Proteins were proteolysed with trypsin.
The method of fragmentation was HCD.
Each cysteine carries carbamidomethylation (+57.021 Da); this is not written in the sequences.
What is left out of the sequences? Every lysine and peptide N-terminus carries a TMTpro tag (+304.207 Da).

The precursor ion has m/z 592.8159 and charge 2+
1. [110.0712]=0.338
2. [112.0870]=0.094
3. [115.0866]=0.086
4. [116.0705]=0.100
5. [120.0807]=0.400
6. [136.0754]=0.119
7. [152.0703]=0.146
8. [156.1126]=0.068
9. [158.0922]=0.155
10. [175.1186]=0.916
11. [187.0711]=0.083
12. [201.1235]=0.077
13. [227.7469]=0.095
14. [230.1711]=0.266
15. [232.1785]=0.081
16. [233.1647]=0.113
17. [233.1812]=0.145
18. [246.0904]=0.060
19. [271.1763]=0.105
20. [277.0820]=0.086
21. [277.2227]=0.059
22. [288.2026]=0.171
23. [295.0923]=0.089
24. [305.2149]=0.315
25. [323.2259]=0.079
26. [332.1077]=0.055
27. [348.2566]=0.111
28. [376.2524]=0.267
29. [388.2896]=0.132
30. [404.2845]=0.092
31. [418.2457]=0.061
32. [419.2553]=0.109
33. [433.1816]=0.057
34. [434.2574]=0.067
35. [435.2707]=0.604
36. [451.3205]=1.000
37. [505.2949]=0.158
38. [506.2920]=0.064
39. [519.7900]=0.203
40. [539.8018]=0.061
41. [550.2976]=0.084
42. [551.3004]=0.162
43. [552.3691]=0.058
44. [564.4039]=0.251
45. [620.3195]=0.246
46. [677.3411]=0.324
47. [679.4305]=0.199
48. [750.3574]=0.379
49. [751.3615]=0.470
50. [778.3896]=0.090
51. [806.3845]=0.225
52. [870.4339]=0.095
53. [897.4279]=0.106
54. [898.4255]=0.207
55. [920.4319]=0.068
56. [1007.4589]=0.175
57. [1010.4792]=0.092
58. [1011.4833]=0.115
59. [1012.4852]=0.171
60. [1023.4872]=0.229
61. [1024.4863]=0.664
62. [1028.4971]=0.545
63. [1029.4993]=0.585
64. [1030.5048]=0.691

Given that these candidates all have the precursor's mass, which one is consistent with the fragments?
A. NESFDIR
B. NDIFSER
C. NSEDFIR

C fits best. Matched b and y ions by option: 5 for A, 2 for B and 8 for C.

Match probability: 99%
Identified fragments:
immonium R-NH3	112.0870
immonium F	120.0807
y1-NH3	158.0922
y1	175.1186
y2-NH3	271.1763
y2	288.2026
cleaved tag	305.2149
internal SED	332.1077
y3-NH3	418.2457
b1	419.2553
y3	435.2707
b2	506.2920
y4	550.2976
b4	750.3574
b5	897.4279